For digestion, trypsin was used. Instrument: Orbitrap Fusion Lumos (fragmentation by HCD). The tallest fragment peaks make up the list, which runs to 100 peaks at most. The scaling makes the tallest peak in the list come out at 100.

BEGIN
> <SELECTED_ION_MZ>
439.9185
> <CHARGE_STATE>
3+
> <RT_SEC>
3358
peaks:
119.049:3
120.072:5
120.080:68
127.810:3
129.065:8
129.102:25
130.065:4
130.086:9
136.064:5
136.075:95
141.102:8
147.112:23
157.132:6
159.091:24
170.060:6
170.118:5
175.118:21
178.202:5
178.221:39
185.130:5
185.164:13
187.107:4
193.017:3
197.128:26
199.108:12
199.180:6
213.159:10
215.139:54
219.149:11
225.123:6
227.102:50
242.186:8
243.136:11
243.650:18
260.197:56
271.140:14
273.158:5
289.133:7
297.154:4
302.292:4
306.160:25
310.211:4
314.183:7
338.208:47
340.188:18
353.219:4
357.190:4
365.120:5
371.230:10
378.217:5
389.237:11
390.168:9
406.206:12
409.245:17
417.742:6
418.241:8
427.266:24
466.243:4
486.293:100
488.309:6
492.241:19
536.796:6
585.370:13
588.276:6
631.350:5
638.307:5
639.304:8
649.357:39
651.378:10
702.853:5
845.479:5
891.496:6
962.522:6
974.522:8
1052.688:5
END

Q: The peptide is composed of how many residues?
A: The peptide is 10 residues long.

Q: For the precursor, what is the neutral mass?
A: Result 1316.734 Da; calc: (m/z − 1.00728) × 3.

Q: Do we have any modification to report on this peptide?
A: Yep: a diglycine remnant of ubiquitin on K5.

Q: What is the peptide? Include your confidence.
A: EILAK(gg)YPEIK (0.99)

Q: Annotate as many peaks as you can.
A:
y1: 147.112
y2: 260.197
y3: 389.237
y4: 486.293
y4(2+): 243.650
y5: 649.357
y6: 891.496
y7: 962.522
b2: 243.136
y1-H2O: 129.102
y1-NH3: 130.086
y2-H2O: 242.186
y3-H2O: 371.230
y5-H2O: 631.350
b2-H2O: 225.123
b3-H2O: 338.208
b4-H2O: 409.245
b5-H2O: 651.378
a2: 215.139
int. LA-CO: 157.132
int. LA: 185.130
int. PE-CO: 199.108
int. PE: 227.102
int. AK(gg): 314.183
int. PEI: 340.188
int. K(gg)Y-CO: 378.217
int. YPE: 390.168
int. K(gg)Y: 406.206
int. LAK(gg): 427.266
imm(Y): 136.075

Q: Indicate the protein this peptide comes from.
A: Sphingolipid delta(4)-desaturase DES1 (DEGS1, O15121), residues 25 to 34.